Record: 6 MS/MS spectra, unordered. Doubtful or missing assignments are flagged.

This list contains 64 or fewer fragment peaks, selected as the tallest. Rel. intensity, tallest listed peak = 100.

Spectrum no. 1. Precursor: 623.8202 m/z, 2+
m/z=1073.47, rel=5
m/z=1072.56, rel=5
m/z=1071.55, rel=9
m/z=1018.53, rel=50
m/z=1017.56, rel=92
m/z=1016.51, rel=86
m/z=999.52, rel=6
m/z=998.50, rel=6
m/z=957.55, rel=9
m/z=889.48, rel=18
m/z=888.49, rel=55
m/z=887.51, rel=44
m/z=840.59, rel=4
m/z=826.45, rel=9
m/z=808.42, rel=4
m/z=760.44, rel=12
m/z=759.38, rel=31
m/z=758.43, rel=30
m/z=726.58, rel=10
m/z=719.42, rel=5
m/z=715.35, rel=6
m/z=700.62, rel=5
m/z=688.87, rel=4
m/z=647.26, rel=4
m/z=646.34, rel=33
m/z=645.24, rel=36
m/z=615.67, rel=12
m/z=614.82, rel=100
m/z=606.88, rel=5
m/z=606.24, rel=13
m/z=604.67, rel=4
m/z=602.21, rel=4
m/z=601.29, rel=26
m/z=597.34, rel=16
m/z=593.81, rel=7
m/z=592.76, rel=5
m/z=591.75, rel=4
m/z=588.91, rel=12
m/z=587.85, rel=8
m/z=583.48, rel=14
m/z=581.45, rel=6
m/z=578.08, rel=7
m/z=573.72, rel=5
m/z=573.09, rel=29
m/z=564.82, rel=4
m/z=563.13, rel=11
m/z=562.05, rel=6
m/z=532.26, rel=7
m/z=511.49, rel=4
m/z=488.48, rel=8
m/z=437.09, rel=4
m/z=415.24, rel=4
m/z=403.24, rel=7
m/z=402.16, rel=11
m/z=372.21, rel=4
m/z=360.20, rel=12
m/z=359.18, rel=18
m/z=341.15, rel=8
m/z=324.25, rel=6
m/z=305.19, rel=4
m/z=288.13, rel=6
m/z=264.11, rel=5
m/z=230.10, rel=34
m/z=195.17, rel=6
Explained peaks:
y3 +LN(deam)R: 403.24
y4 +E: 532.26
y5 +N: 646.34
y6 +I: 759.38
y7 +E: 888.49
y8 +E: 1017.56
b2 +TK: 230.10
b3 +E: 359.18
b5 +EI: 601.29
b6 +N: 715.35
b8 +EL: 957.55
y8-H2O: 999.52
b3-H2O: 341.15
b7-H2O: 826.45
precursor-H2O++: 614.82
b5 13C: 602.21
y5 13C: 647.26
y6 13C: 760.44
y7 13C: 889.48
y8 13C: 1018.53
Best candidate: TKEEINELN(deam)R (prob. 0.90)
Elemental formula: C51H87N15O21
Monoisotopic mass: 1245.6201 Da
Mass error: +4.6 ppm
Intensity explained: 52%
Bonds covered: 7 of 9
Observed mass: 1245.626 Da

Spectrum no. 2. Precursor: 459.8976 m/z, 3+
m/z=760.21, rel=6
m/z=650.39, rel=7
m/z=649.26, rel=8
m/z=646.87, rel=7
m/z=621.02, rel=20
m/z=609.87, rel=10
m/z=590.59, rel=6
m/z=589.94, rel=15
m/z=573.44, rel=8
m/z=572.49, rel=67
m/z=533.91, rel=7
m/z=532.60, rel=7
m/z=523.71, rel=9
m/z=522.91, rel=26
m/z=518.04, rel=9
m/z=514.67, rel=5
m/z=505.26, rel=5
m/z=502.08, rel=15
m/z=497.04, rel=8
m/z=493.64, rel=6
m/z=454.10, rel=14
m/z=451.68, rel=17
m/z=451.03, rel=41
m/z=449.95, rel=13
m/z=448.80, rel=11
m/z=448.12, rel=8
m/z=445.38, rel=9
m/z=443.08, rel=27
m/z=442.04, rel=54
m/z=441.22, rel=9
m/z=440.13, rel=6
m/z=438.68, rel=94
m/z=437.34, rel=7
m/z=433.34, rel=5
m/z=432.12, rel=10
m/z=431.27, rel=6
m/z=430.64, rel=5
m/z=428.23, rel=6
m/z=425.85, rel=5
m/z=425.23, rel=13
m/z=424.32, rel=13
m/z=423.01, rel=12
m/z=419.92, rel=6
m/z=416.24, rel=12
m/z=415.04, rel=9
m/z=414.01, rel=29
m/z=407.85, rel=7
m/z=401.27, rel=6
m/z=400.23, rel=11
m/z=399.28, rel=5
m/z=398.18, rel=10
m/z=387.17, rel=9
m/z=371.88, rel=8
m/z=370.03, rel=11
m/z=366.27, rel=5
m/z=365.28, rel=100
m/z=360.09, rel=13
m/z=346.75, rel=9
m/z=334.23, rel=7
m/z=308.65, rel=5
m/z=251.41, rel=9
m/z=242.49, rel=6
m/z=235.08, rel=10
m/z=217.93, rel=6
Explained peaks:
y4++: 251.41
y6++ +IN(deam): 365.28
y7++ +D: 423.01
y9++ +EA: 522.91
y10++ +V: 572.49
b2 +M(ox)S: 235.08
b3 +V: 334.23
b6 +EAD: 649.26
precursor-H2O+++: 454.10
Best candidate: M(ox)SVEADIN(deam)GLRR (prob. 0.90)
Elemental formula: C55H96N18O21S
Monoisotopic mass: 1376.6718 Da
Mass error: -0.6 ppm
Intensity explained: 27%
Bonds covered: 5 of 11
From protein: Keratin, type I cytoskeletal 14 (KRT14, P02533)
Observed mass: 1376.671 Da

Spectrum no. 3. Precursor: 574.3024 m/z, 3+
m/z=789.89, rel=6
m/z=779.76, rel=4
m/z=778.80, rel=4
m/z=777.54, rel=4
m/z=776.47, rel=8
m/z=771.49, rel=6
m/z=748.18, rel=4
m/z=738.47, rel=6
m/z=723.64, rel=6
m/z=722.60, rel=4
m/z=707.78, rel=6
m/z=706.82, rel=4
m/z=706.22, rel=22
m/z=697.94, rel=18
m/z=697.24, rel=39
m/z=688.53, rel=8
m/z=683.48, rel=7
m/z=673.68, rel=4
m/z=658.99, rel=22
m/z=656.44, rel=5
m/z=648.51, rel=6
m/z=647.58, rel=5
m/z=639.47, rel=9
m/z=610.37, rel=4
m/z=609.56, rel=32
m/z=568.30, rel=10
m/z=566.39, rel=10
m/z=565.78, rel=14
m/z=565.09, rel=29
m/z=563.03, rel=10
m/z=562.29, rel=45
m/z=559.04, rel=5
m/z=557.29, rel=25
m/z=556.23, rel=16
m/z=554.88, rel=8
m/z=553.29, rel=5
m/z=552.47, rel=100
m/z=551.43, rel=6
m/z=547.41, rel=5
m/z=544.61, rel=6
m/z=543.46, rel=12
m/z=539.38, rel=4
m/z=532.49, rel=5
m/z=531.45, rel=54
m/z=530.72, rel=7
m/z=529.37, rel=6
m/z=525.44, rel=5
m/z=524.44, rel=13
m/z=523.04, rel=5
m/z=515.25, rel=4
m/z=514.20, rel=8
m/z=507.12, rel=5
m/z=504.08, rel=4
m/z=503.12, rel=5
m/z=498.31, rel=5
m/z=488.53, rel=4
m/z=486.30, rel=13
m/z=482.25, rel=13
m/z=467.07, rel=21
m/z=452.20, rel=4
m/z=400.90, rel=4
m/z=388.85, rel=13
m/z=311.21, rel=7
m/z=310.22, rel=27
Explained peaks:
y2 +YK: 310.22
y4 +LE: 552.47
y5 +S: 639.47
y6 +H: 776.47
y6++: 388.85
y8++ +GV: 467.07
y9++ +N(deam): 524.44
y11++ +AV: 609.56
y12++ +V: 658.99
y14+++ +FK: 531.45
y10-H2O++: 565.09
b4-H2O: 486.30
y4 13C: 553.29
y6 13C: 777.54
Best candidate: EFKVAVN(deam)GVHSLEYK (prob. 0.95)
Elemental formula: C79H121N19O24
Monoisotopic mass: 1719.8832 Da
Mass error: +1.3 ppm
Intensity explained: 45%
Bonds covered: 9 of 14
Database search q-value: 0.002
Observed mass: 1719.885 Da

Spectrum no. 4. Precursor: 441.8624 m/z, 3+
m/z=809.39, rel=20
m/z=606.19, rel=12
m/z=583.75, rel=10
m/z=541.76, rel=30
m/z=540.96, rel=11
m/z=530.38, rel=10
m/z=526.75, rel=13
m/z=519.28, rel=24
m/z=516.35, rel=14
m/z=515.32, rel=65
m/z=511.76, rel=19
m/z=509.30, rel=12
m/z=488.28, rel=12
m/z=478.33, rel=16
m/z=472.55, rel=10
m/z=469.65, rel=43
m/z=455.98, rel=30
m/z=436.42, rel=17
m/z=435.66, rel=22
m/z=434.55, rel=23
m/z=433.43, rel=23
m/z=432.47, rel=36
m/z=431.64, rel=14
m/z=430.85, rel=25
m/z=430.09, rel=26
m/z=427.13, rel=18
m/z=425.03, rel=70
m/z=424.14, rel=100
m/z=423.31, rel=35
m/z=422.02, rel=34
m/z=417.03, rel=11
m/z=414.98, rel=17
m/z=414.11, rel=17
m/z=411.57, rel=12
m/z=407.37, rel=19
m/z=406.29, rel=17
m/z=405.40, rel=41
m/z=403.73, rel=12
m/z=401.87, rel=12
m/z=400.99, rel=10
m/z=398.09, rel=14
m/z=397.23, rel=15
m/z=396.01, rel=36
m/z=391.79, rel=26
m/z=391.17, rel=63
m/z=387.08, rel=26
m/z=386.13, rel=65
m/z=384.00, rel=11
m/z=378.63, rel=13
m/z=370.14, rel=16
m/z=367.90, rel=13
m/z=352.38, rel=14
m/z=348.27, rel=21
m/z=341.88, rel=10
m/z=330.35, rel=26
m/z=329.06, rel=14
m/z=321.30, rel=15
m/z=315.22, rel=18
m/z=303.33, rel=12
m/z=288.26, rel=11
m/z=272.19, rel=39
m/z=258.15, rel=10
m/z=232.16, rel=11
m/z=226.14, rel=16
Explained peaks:
y2 +PR: 272.19
y3 +N: 386.13
y4 +E: 515.32
y8++: 478.33
y10+++ +C(pam)H: 423.31
b2 +GC(pam): 232.16
b7: 809.39
b7++: 405.40
b8++ +E: 469.65
b9++ +N: 526.75
y4 13C: 516.35
Best candidate: GC(pam)HPDDIENPR (prob. 0.70) or other (prob. 0.30)
Observed mass: 1322.565 Da

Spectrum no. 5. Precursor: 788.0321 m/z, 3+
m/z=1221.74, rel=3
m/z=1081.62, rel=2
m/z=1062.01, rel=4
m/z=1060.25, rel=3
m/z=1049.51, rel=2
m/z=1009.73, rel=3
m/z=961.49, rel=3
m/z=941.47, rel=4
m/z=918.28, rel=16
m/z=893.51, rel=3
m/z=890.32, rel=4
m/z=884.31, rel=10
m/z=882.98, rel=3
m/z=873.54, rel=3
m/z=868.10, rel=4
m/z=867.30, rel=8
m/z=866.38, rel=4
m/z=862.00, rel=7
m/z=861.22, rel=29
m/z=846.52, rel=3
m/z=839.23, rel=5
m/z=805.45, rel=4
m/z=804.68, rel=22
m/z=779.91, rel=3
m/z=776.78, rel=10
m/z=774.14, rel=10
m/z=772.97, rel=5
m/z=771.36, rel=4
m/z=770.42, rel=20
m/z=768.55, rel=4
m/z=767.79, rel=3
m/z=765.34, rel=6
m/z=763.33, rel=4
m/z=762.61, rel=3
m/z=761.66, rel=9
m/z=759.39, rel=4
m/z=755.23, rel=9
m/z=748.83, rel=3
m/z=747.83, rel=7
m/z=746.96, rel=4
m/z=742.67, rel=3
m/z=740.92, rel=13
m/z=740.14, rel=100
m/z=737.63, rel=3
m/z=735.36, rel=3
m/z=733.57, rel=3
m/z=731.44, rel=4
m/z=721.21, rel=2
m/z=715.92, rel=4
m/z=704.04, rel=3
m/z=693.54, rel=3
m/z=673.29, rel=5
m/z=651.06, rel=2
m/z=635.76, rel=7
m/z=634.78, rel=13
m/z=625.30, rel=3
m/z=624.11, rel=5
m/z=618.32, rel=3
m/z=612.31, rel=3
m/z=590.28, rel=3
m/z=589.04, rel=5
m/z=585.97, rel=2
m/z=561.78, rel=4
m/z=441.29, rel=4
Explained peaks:
y10++: 634.78
y12++ +PL: 740.14
y13++ +E: 804.68
y14++ +L: 861.22
y15++ +N: 918.28
y16++ +S: 961.49
b6: 755.23
b7 +E: 884.31
y6-NH3: 770.42
b5-H2O: 624.11
b5-H2O 13C: 625.30
y6-NH3 13C: 771.36
Best candidate: C(triox)C(cam)ESNLEPLFNGYIETLRR (prob. 0.40) or other (prob. 0.60)
Observed mass: 2361.074 Da

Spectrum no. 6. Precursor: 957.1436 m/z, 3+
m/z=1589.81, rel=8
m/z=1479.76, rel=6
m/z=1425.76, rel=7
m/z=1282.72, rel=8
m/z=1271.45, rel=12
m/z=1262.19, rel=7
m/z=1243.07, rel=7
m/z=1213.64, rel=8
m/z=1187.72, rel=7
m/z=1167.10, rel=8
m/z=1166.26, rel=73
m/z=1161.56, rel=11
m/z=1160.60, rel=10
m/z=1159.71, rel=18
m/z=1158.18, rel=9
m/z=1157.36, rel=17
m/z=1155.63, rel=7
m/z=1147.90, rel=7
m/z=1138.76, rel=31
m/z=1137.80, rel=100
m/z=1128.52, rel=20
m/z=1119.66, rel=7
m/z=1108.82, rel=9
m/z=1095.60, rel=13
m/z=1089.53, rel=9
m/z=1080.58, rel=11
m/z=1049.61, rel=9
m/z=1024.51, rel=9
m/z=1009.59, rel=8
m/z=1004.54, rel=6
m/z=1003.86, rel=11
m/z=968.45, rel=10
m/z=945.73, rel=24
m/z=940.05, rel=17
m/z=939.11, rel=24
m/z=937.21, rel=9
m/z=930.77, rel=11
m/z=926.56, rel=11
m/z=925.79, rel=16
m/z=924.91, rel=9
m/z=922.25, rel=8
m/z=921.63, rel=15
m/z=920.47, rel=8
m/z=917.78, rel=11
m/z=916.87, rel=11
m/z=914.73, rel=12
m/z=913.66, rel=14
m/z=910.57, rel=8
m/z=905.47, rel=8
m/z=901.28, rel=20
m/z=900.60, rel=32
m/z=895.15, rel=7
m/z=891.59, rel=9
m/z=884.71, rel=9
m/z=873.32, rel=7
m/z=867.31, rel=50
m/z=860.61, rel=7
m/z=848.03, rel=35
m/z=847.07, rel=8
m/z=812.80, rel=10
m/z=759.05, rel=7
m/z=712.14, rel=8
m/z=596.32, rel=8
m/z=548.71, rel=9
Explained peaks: none made
Best candidate: not identified
Observed mass: 2868.409 Da

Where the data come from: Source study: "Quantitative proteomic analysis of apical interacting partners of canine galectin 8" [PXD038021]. The sample was taken from Canis lupus familiaris. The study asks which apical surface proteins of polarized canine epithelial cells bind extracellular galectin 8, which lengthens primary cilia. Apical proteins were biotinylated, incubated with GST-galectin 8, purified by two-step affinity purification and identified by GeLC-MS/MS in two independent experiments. Sample conditions: treatment: GST-galectin 8 pull-down; extract: apical biotinylation and two-step affinity purification. Peptides were produced with trypsin as the protease. Data were collected with CID fragmentation on LTQ Orbitrap Elite. Fragments were measured at unit resolution, so match them within 0.5 m/z.